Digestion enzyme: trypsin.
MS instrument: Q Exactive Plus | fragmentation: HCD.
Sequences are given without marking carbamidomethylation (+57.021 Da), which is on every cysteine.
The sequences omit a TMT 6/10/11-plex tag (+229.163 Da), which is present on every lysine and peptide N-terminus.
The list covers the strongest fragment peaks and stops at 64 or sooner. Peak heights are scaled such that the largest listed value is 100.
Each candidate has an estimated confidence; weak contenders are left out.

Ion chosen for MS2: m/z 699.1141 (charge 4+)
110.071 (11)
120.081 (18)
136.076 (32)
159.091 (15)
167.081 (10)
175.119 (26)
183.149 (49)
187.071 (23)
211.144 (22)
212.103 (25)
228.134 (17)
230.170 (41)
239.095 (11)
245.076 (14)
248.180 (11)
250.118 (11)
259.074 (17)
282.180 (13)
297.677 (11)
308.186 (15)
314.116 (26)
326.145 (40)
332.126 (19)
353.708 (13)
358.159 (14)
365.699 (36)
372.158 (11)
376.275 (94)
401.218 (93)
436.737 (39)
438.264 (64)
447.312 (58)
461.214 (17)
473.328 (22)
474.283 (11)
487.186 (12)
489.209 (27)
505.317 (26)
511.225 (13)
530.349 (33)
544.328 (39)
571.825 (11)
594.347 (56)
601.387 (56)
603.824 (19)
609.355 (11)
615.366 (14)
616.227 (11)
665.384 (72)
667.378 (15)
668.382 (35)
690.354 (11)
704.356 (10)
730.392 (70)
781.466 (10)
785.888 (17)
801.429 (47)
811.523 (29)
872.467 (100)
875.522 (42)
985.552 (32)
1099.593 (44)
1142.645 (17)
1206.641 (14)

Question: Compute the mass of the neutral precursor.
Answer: Using (m/z − 1.00728) × 4, the mass is 2792.427 Da.

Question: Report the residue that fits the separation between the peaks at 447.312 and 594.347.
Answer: Gap 147.035: methionine (M) with oxidation, residue mass 147.035.

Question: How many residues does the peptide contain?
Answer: Number of residues: 23.

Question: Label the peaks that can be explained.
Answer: 376.275 (y1) | 447.312 (y2) | 594.347 (y3) | 297.677 (y3 2+) | 665.384 (y4) | 875.522 (y6) | 438.264 (y6 2+) | 1206.641 (y9) | 603.824 (y9 2+) | 544.328 (b4) | 615.366 (b5) | 730.392 (b6) | 801.429 (b7) | 872.467 (b8) | 985.552 (b9) | 1099.593 (b10) | 530.349 (y3-CH4SO) | 601.387 (y4-CH4SO) | 811.523 (y6-CH4SO) | 1142.645 (y9-CH4SO) | 571.825 (y9-CH4SO 2+) | 183.149 (PL-CO internal) | 187.071 (AD internal) | 211.144 (PL internal) | 212.103 (NP internal) | 228.134 (LN internal) | 282.180 (PLA internal) | 314.116 (PSM(+15.99)-H2O internal) | 326.145 (NPN internal) | 332.126 (PSM(+15.99) internal) | 489.209 (PNNY internal) | 136.076 (immonium Y) | 230.170 (cleaved tag)

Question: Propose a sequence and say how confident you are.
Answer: GSGIADAALNPNNYPSM(+15.99)PLAM(+15.99)AK
Confidence in the match: 99%

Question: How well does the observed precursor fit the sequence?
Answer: The computed m/z is 699.1133; the error is therefore +1.1 ppm.

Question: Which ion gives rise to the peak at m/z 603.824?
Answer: m/z 603.824 corresponds to y9 2+, i.e. the last 9 residues (PSMPLAMAK), charge 2+.